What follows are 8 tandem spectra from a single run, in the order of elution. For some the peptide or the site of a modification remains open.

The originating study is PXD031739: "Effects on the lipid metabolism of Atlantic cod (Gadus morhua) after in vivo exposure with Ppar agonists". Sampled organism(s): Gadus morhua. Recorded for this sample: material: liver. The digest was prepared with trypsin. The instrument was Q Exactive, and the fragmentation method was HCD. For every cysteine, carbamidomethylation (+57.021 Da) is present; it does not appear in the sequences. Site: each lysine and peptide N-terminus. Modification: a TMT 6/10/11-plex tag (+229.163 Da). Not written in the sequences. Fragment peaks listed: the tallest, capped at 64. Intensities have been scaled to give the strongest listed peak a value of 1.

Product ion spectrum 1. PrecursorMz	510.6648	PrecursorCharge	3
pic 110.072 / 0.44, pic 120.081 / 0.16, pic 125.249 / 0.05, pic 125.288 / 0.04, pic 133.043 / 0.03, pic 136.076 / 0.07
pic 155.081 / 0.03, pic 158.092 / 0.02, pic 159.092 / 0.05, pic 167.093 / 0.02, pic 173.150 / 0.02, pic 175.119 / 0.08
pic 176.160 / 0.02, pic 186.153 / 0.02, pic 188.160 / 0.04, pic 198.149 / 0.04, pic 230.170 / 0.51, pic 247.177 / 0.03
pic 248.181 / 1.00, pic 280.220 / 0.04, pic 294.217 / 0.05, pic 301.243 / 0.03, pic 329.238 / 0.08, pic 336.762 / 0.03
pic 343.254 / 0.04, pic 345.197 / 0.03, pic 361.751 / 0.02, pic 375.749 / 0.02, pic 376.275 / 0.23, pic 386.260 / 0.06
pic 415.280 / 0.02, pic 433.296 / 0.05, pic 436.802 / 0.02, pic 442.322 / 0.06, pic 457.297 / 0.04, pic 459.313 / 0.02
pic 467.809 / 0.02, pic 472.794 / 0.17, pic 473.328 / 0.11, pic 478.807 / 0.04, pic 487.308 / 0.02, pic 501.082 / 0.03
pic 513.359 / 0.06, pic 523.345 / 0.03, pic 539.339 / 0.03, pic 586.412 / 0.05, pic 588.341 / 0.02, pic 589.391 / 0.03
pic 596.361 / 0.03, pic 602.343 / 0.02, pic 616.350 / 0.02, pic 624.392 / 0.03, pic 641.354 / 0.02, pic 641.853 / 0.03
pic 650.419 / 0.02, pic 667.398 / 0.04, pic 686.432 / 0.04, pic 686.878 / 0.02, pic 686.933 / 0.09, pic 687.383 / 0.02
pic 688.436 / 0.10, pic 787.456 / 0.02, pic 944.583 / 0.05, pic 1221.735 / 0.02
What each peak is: 376.275 = y1; 473.328 = y2; 586.412 = y3; 294.217 = b1++; 415.280 = b3++; 944.583 = b4; 472.794 = b4++; 230.170 = tag ion
Sequence: KIEDLPK - 90%
Mods: only the fixed ones; Calculated mass: 1528.9797 Da; Bonds covered: 5 of 6

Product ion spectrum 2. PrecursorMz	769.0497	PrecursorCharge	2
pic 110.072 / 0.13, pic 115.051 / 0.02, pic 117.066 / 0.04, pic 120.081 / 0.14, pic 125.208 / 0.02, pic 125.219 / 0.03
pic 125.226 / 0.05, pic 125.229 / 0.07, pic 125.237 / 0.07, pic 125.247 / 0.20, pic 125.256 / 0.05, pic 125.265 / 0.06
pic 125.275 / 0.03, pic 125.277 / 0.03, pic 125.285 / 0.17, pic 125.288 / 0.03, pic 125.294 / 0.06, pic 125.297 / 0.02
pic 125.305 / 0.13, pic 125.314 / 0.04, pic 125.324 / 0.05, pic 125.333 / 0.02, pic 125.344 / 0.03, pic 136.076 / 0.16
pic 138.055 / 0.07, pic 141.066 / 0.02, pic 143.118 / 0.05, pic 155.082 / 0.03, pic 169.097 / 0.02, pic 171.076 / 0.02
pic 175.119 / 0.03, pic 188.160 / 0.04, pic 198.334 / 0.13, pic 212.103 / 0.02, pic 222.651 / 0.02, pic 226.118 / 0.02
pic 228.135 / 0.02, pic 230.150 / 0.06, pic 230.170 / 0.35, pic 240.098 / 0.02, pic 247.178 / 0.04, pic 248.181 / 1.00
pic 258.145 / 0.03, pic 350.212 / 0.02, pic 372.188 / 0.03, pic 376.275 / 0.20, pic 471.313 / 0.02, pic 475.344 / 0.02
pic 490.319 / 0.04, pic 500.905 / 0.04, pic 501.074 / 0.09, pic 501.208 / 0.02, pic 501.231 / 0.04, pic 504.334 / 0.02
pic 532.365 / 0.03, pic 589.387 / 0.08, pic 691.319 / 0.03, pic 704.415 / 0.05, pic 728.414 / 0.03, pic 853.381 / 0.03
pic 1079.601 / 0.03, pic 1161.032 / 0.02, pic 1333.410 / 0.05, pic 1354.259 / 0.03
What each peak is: no ion series assigned
Sequence: not identified

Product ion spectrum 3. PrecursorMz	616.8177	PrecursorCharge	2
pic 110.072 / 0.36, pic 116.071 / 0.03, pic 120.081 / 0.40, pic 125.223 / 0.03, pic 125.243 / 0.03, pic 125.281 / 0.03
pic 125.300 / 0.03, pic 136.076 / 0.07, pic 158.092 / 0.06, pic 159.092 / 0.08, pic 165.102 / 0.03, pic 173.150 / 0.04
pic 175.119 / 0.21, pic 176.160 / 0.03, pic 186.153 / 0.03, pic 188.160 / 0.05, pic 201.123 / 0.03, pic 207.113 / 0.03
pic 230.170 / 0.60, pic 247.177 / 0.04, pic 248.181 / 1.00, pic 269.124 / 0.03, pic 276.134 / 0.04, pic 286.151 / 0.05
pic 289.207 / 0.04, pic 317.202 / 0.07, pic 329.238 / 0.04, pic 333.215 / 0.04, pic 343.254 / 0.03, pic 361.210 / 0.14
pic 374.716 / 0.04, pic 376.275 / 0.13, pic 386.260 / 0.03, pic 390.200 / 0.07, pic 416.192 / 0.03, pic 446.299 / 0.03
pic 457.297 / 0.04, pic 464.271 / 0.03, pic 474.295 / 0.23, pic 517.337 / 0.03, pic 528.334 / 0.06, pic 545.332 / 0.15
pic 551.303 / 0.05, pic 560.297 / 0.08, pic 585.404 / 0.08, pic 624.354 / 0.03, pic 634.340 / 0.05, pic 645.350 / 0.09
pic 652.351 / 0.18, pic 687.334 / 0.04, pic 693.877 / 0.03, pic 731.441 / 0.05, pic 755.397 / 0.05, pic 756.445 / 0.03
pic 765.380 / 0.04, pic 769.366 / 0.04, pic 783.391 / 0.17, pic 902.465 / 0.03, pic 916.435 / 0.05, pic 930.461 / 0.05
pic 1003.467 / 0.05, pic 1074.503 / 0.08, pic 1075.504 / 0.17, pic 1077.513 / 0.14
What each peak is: 175.119 = y1; 769.366 = y6; 916.435 = y7; 317.202 = b1; 464.271 = b2; 551.303 = b3; 652.351 = b4; 783.391 = b5; 930.461 = b6; 158.092 = y1-NH3; 286.151 = y2-NH3; 634.340 = b4-H2O; 765.380 = b5-H2O; 289.207 = a1; 624.354 = a4; 755.397 = a5; 902.465 = a6; 120.081 = immonium F; 230.170 = tag ion
Sequence: SFSTMFQR - 99%
Mods: only the fixed ones; Calculated mass: 1231.6222 Da; Bonds covered: 7 of 7

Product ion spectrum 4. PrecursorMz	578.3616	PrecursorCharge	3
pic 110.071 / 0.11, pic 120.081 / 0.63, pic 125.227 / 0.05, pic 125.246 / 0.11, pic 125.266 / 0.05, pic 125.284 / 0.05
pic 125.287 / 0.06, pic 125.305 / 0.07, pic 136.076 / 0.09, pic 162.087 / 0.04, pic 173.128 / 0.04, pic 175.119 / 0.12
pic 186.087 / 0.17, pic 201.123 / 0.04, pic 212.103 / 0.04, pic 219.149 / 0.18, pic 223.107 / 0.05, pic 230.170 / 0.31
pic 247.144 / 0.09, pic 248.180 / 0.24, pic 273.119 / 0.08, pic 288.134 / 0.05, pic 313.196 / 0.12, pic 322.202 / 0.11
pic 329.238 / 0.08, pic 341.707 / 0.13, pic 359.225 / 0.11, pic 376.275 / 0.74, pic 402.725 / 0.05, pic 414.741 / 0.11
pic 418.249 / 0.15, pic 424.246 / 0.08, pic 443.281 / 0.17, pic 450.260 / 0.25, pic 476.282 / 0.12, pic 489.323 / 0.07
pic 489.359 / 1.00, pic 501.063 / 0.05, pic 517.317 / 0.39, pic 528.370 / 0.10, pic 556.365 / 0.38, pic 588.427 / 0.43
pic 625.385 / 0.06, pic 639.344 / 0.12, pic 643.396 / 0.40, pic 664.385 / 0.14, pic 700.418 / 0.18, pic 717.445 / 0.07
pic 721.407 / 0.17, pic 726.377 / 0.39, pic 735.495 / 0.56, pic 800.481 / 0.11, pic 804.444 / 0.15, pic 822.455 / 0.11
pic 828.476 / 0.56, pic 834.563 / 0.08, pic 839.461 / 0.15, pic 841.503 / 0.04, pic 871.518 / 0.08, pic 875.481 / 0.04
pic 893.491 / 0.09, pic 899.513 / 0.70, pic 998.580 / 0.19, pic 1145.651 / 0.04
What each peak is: 376.275 = y1; 489.359 = y2; 588.427 = y3; 735.495 = y4; 834.563 = y5; 329.238 = b1; 443.281 = b2; 556.365 = b3; 643.396 = b4; 700.418 = b5; 828.476 = b6; 899.513 = b7; 998.580 = b8; 1145.651 = b9; 625.385 = b4-H2O; 528.370 = a3; 800.481 = a6; 871.518 = a7; 173.128 = int(IS-CO); 186.087 = int(GQ); 201.123 = int(IS); 219.149 = int(VF-CO); 247.144 = int(VF); 273.119 = int(SGQ); 120.081 = immonium F; 230.170 = tag ion
Sequence: VNISGQAVFVLK - 99%
Mods: only the fixed ones; Calculated mass: 1732.0653 Da; Bonds covered: 11 of 11
Likely co-fragmented peptide: STVFGTALSYTSLR, 3+, precursor 577.99. Ions: 175.119 = y1; 418.249 = b2; 476.282 = y4; 517.317 = b3; 639.344 = y5; 664.385 = b4; 721.407 = b5; 726.377 = y6; 822.455 = b6; 839.461 = y7; 893.491 = b7

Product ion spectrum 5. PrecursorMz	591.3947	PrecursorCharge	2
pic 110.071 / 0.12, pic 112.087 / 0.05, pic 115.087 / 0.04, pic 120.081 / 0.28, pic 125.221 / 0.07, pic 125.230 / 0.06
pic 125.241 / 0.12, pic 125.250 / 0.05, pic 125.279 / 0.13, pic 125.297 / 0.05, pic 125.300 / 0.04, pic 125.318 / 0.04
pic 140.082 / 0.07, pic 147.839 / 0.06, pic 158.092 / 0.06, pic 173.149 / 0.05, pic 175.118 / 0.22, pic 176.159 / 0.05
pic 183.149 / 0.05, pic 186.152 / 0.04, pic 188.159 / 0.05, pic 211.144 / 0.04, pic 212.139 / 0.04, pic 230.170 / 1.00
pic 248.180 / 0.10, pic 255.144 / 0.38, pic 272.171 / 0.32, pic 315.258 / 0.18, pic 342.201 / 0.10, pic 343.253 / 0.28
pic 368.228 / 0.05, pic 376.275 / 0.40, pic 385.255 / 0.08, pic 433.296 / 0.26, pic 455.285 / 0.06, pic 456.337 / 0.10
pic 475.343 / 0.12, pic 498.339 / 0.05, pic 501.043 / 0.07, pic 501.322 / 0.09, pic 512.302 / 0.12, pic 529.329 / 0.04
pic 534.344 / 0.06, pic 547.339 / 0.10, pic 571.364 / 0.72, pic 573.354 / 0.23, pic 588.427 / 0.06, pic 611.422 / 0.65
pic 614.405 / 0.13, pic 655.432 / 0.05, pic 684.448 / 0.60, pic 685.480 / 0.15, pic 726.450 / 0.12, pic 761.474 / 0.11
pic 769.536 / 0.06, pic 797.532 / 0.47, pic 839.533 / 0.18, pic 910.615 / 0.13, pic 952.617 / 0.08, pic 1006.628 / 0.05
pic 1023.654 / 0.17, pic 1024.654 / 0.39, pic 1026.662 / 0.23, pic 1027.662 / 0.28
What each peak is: 175.118 = y1; 272.171 = y2; 385.255 = y3; 498.339 = y4; 611.422 = y5; 726.450 = y6; 839.533 = y7; 343.253 = b1; 456.337 = b2; 571.364 = b3; 684.448 = b4; 797.532 = b5; 910.615 = b6; 158.092 = y1-NH3; 255.144 = y2-NH3; 368.228 = y3-NH3; 315.258 = a1; 769.536 = a5; 183.149 = int(IP-CO); 211.144 = int(IP); 342.201 = int(IDL); 455.285 = int(IDLI); 112.087 = immonium R-NH3; 230.170 = tag ion
Sequence: LIDLIIPR - 99%
Mods: only the fixed ones; Calculated mass: 1180.7746 Da; Bonds covered: 7 of 7

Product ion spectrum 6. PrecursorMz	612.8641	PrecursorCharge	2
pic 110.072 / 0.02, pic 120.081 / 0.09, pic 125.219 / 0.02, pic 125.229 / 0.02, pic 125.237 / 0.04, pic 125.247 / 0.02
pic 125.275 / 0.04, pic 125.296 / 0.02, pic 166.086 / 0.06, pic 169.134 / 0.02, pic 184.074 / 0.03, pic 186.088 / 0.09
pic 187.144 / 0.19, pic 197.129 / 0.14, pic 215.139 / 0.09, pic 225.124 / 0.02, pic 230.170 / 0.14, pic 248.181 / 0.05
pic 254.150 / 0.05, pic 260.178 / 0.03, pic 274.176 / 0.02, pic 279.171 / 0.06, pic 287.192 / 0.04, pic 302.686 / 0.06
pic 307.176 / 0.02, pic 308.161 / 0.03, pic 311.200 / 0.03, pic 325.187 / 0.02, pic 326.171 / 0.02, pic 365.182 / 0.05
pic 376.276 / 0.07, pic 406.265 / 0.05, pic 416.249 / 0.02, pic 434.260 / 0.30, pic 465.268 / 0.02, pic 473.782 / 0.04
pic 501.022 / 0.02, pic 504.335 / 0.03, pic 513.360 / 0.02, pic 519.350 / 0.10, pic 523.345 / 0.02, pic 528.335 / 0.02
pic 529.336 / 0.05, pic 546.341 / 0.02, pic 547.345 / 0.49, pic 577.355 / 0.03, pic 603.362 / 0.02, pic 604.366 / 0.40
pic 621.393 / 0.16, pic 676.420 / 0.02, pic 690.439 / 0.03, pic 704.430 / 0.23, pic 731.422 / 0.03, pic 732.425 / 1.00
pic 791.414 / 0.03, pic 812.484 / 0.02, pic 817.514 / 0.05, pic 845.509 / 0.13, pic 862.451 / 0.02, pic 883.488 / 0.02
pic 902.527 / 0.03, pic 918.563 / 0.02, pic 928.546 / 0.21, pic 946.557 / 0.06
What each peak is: no ion series assigned
Sequence: no peptide assigned

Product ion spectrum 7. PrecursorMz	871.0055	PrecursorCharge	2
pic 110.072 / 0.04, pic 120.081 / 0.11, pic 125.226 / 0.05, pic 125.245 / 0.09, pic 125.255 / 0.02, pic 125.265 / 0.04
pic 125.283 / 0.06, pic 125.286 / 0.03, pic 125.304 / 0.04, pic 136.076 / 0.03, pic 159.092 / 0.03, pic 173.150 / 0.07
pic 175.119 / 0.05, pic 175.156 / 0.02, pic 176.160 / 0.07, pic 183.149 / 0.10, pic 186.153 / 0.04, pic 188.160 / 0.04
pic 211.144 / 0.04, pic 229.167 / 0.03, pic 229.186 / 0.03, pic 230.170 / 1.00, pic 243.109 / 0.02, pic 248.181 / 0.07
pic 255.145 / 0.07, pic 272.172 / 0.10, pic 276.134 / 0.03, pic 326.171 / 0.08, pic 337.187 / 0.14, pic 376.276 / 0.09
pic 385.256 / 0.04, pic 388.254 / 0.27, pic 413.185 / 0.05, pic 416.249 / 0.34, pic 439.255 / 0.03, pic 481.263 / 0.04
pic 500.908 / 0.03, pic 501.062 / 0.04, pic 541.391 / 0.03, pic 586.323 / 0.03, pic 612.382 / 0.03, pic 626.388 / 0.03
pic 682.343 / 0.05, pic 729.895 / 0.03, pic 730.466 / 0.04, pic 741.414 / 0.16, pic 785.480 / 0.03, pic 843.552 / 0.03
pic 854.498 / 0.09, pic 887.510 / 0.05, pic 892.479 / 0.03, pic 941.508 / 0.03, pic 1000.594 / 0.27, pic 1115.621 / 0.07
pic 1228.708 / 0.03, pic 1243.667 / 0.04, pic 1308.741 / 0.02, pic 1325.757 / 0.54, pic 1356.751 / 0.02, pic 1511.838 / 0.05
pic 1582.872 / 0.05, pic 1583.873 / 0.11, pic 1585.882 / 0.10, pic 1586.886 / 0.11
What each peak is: 175.119 = y1; 272.172 = y2; 385.256 = y3; 612.382 = y5; 887.510 = y7; 1000.594 = y8; 1115.621 = y9; 1228.708 = y10; 1325.757 = y11; 416.249 = b1; 626.388 = b3; 741.414 = b4; 854.498 = b5; 1243.667 = b8; 1356.751 = b9; 255.145 = y2-NH3; 1308.741 = y11-NH3; 388.254 = a1; 183.149 = int(PI-CO); 211.144 = int(PI); 243.109 = int(QN); 276.134 = int(FQ); 326.171 = int(PID); 439.255 = int(PIDL); 586.323 = int(PIDLF); 120.081 = immonium F; 159.092 = immonium W; 230.170 = tag ion
Sequence: WPIDLFQNLLPR - 99%
Mods: only the fixed ones; Calculated mass: 1739.9926 Da; Bonds covered: 10 of 11

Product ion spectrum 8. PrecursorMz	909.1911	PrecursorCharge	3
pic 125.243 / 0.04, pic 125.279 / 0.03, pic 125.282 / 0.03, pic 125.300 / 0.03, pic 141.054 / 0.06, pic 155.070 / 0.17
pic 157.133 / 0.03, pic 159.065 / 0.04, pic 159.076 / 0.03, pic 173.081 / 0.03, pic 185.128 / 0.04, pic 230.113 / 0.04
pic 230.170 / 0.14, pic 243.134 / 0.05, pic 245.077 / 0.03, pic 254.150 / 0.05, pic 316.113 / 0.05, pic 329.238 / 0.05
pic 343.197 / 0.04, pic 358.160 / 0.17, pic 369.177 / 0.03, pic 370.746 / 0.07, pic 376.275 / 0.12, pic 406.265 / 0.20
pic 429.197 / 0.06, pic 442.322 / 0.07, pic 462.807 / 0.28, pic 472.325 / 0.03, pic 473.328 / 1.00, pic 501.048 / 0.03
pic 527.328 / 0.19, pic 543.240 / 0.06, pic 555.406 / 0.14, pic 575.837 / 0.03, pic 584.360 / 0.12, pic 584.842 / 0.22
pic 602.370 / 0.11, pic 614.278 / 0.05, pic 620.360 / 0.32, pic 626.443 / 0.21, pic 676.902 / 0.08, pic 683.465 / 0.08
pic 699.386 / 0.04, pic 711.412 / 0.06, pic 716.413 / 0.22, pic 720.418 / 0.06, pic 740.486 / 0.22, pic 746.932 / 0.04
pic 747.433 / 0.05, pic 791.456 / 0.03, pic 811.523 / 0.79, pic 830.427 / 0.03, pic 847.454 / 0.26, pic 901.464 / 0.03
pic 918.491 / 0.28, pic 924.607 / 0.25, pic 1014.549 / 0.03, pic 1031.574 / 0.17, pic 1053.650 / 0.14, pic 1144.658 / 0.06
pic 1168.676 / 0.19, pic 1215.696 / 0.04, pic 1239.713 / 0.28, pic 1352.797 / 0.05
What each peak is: 376.275 = y1; 473.328 = y2; 602.370 = y3; 716.413 = y4; 847.454 = y5; 918.491 = y6; 1031.574 = y7; 1144.658 = y8; 1215.696 = y9; 329.238 = b1; 442.322 = b2; 555.406 = b3; 626.443 = b4; 683.465 = b5; 740.486 = b6; 811.523 = b7; 924.607 = b8; 1053.650 = b9; 1168.676 = b10; 1239.713 = b11; 1352.797 = b12; 584.360 = y3-H2O; 699.386 = y4-NH3; 830.427 = y5-NH3; 901.464 = y6-NH3; 1014.549 = y7-NH3; 157.133 = int(LA-CO); 159.076 = int(SA); 185.128 = int(LA); 230.113 = int(SAA); 243.134 = int(LE); 245.077 = int(ED); 316.113 = int(EDA); 343.197 = int(AISA); 358.160 = int(LED); 429.197 = int(ALED); 230.170 = tag ion
Sequence: VLLAGGALEDAISAAIIAMNEPK - 99%
Mods: only the fixed ones; Calculated mass: 2724.5501 Da; Bonds covered: 21 of 22